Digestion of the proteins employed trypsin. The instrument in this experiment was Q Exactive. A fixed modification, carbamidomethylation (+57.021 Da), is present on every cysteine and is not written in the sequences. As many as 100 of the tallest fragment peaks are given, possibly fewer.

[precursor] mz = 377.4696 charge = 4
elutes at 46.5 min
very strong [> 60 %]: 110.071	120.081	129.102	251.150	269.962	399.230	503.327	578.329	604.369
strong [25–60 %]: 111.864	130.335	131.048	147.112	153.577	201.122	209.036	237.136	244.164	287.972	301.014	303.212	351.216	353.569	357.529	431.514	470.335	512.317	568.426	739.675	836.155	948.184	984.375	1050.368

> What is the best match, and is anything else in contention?
IIHVDIDPTSIRK (very high, 99%)

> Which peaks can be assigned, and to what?
110.071: Imm-H | 129.102: y1-18 | 147.112: y1 | 303.212: y2 | 351.216: y6(2+) | 503.327: y4 | 578.329: b5 | 604.369: y5